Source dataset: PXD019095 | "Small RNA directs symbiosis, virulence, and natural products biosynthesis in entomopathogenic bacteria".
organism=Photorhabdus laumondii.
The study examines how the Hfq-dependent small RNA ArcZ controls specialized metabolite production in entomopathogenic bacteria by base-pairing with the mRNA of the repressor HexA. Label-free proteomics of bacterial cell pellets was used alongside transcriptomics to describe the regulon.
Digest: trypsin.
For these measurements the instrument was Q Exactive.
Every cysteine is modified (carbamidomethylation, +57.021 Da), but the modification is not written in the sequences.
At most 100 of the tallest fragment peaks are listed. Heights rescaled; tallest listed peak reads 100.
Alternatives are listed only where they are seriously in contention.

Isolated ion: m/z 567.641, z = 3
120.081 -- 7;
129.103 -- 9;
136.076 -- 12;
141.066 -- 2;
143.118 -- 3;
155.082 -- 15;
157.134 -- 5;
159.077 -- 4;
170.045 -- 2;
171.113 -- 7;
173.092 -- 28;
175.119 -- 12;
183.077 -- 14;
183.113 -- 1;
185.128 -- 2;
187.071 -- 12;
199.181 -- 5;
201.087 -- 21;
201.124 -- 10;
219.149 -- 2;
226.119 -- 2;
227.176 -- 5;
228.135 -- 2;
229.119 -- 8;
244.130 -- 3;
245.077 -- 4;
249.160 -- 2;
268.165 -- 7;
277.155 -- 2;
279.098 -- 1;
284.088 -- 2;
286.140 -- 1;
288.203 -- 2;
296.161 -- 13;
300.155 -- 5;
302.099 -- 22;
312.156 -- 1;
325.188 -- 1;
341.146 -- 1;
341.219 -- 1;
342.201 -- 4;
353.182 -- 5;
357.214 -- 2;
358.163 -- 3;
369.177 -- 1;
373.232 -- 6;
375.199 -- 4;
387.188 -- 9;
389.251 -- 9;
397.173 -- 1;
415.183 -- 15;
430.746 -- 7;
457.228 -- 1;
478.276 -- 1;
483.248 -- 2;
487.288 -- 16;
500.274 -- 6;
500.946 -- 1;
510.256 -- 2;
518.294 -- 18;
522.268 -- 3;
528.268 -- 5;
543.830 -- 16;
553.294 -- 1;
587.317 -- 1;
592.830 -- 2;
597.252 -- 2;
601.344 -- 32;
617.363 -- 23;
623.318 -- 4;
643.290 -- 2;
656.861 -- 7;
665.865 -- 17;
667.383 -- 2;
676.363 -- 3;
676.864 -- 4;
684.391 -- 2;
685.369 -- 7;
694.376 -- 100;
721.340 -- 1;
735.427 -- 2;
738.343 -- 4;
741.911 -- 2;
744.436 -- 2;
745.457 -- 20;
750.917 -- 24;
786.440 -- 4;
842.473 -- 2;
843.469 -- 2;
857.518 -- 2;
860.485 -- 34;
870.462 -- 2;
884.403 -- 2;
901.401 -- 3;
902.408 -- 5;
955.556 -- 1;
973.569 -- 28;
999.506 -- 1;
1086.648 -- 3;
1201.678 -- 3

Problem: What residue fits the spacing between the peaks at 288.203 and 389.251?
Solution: Taking the difference yields 101.048, in agreement with threonine (T), residue mass 101.048.

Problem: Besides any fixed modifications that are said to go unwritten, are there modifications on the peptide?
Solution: No, none.

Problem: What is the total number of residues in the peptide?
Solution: Peptide length = 15 residues.

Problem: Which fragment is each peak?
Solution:
175.12 → y1+
288.20 → y2+
389.25 → y3+
518.29 → y4+
617.36 → y5+
745.46 → y6+
373.23 → y6++
860.49 → y7+
430.75 → y7++
973.57 → y8+
487.29 → y8++
1086.65 → y9+
543.83 → y9++
1201.68 → y10+
601.34 → y10++
665.87 → y11++
694.38 → y12++
750.92 → y13++
500.95 → y13+++
786.44 → y14++
201.09 → b2+
842.47 → y7-H2O+
955.56 → y8-H2O+
592.83 → y10-NH3++
685.37 → y12-H2O++
741.91 → y13-H2O++
183.08 → b2-H2O+
296.16 → b3-H2O+
353.18 → b4-H2O+
597.25 → b6-H2O+
173.09 → a2+
143.12 → int(LG-CO)
157.13 → int(AL-CO)
159.08 → int(GE-CO)
171.11 → int(LG)
185.13 → int(AL)
187.07 → int(GE)
201.12 → int(DI-CO)
229.12 → int(DI)
244.13 → int(DK)
245.08 → int(ED)
284.09 → int(GED-H2O)
300.16 → int(LGE)
302.10 → int(GED)
342.20 → int(DIL)
357.21 → int(LDK)
358.16 → int(EDI)
415.18 → int(LGED)
457.23 → int(DILD)

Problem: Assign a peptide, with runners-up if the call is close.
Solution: {"EALGEDILDKVETIR": 0.99}
Another precursor seems to contribute: ILVQETIYDTFAER/3 at m/z 566.63, with b2+ 227.18, y3+ 375.20, y4+ 522.27, y5+ 623.32, b6+ 684.39, y6+ 738.34, y7+ 901.40